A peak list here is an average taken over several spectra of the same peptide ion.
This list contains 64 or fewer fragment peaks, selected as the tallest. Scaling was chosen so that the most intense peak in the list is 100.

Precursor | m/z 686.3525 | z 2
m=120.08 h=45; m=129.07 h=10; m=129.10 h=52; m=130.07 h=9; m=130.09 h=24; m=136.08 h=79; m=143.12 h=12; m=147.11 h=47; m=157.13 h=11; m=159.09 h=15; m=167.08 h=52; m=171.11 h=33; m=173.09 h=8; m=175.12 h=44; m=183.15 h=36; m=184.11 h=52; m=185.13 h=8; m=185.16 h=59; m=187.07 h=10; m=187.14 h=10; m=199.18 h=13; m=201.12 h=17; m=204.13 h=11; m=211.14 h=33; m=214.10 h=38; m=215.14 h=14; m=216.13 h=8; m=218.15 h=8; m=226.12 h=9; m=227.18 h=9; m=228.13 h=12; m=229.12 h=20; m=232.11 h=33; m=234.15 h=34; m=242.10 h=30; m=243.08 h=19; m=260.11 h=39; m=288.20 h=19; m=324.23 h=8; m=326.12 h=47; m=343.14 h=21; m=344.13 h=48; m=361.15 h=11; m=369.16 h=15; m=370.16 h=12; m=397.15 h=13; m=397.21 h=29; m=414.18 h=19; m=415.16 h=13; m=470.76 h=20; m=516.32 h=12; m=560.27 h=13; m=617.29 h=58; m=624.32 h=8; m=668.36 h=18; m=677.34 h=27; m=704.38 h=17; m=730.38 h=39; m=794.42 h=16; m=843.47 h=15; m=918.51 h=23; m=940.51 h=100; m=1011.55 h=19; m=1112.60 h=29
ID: QMTAPLIGYYSK
Certainty: very strong, 99%
PTMs: none
Chemical formula: C63H98N14O18S
Matched intensity: 61%
Bonds covered: 10 of 11
Protein match: Adenylate kinase (adk, P69441)
Protein positions: 173-184
Residues the ladder does not order: Q1-M2
Explained peaks:
940.51	y8
136.08	imm. Y
617.29	y5
129.10	y1-H2O
344.13	b3-NH3
147.11	y1
730.38	y6
260.11	b2
183.15	internal PL-CO
234.15	y2
211.14	internal PL
171.11	internal IG
232.11	a2
242.10	b2-H2O
397.21	y3
1112.60	y10
677.34	parent-H2O^2
130.09	y1-NH3
343.14	b3-H2O
470.76	y8^2
243.08	b2-NH3
414.18	b4-H2O
1011.55	y9
794.42	b8-H2O
843.47	y7
199.18	internal LI-CO
415.16	b4-NH3
560.27	y4
143.12	internal IG-CO
361.15	b3
227.18	internal LI
624.32	b6-H2O
324.23	internal PLI
173.09	internal TA
216.13	y2-H2O

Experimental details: Taxonomy: Escherichia coli. The fragmentation method was HCD.